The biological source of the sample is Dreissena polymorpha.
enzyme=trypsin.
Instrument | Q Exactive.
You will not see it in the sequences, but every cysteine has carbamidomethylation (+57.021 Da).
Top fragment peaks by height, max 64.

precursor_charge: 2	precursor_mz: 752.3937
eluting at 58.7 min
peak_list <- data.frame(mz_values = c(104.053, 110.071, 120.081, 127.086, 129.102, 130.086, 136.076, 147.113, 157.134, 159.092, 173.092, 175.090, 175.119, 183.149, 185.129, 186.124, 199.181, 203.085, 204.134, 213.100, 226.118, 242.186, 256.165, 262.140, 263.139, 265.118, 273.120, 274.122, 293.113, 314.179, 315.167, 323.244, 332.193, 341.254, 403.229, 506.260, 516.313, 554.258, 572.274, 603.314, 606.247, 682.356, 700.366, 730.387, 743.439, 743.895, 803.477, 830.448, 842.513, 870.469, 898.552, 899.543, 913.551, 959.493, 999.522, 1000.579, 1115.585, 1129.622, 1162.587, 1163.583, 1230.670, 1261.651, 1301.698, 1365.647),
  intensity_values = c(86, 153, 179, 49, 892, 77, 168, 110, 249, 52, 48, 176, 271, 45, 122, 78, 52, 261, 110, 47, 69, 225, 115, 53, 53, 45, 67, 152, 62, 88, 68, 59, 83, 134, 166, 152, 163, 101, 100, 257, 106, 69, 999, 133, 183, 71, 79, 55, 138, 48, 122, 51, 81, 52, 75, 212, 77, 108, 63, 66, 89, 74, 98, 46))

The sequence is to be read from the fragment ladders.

The precursor sits at m/z 752.3937 with charge 2+, so the neutral mass is 1502.773 Da.

y ions: C-terminus first, starting mass water plus a proton (19.018):
y1 147.113: +128.095 = K
y2 204.134: +57.021 = G
y3 332.193: +128.059 = Q
y4 403.229: +71.036 = A
y5 516.313: +113.084 = L/I
y7 743.439: +227.126 = a gap that fits A + R, or L/I + N, or Q + V (order open)
y8 842.513: +99.074 = V
y9 913.551: +71.038 = A
y10 1000.579: +87.028 = S
y11 1129.622: +129.043 = E
y12 1230.670: +101.048 = T
y13 1301.698: +71.028 = A
Difference between MH+ and the last y ion: 202.08 = a gap that fits A + M, or T + T (order open)

The b series goes from the N-terminus, and its starting value is a proton (1.007):
b2 203.085: +202.078 = a gap that fits A + M, or D + S, or T + T (order open)
b3 274.122: +71.037 = A

These singly charged ions give only part of the sequence: <202.078>ATESAV<227.126>LAQGK. L = Leu or Ile.

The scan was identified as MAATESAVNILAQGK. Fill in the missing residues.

MA weighs 202.078, for the gap of 202.078.
NI weighs 227.127, for the gap of 227.126.
Calculated mass 1502.776 Da; observed 1502.773 Da.

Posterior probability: 0.99
Peak labels: {"Imm-M": 104.053, "y1-H2O": 129.102, "y1-NH3": 130.086, "y1": 147.113, "a2": 175.090, "y2-H2O": 186.124, "b2": 203.085, "y2": 204.134, "b3": 274.122, "y3-NH3": 315.167, "y3": 332.193, "y4": 403.229, "y5": 516.313, "y7": 743.439, "y8": 842.513, "y9": 913.551, "y10": 1000.579, "y11": 1129.622, "y12": 1230.670, "y13": 1301.698}